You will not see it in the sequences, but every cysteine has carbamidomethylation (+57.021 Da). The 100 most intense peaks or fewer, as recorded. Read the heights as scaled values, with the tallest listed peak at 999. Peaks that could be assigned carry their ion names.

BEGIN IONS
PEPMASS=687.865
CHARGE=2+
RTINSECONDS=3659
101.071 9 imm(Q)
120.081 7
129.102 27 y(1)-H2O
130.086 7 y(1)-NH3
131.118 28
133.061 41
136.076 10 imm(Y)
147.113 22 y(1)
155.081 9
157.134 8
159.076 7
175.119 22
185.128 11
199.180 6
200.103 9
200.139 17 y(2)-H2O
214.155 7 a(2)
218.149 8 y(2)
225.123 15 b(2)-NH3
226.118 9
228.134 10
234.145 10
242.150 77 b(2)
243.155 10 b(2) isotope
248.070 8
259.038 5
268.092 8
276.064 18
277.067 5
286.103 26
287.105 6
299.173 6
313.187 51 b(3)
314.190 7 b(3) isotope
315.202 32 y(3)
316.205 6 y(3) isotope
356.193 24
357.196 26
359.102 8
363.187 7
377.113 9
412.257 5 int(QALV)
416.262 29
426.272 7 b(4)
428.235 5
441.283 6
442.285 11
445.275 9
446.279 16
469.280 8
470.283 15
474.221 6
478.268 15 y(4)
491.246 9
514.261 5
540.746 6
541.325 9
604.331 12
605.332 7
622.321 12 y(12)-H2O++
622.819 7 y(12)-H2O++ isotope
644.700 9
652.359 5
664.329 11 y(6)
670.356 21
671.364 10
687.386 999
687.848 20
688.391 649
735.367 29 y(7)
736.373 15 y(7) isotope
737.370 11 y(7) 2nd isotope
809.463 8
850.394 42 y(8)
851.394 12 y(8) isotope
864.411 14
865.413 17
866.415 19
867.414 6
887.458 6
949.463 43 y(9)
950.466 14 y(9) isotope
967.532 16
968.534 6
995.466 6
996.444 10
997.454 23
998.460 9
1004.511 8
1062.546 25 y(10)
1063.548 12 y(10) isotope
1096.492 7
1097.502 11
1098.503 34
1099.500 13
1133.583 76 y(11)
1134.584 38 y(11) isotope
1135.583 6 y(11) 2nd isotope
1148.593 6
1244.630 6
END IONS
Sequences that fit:
1) IQALVDAGEYPAK, 99%
Modifications: none
Bonds covered: 10 of 12
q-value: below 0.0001
Neutral mass: 1373.715 Da
Likely co-fragmented peptide: DCTMEMLQESK (2+), giving 234.145 y(2) | 276.064 b(2) | 363.187 y(3) | 377.113 b(3) | 491.246 y(4) | 604.331 y(5) | 864.411 y(7)

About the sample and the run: Digestion protease: trypsin. These are HCD spectra acquired on Orbitrap Exploris 480.